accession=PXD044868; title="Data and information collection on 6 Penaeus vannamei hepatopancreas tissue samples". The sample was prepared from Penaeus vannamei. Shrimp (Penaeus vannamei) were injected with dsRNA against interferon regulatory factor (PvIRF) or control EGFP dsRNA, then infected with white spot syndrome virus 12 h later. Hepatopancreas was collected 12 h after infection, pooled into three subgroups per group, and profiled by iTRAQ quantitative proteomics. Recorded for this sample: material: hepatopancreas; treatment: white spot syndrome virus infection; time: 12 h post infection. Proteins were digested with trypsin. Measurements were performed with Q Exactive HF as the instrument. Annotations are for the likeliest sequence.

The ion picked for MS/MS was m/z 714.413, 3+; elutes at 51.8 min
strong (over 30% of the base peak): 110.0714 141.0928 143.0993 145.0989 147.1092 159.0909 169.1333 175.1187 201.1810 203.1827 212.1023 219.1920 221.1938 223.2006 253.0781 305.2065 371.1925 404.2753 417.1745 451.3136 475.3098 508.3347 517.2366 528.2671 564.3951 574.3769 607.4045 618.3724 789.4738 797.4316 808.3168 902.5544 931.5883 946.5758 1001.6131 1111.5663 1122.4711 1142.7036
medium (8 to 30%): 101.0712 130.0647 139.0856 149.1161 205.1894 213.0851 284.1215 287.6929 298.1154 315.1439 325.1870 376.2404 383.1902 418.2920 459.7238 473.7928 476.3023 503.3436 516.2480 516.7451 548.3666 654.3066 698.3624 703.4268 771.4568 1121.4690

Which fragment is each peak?
451.31 y_1 +K[iTRAQ8plex], 508.33 y_2 +G, 607.40 y_3 +V, 931.59 y_6 +PNI, 698.36 b_3 +[iTRAQ8plex]-YET, 797.43 b_4 +V, 1111.57 b_6 +WQ, 101.07 Imm-Q, 159.09 Imm-W

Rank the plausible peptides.
[iTRAQ8plex]-YETVWQVPNIVGK[iTRAQ8plex]
Match confidence: high, 99%

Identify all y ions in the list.
y1, y2, y3 and y6.

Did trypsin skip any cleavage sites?
Count: 0.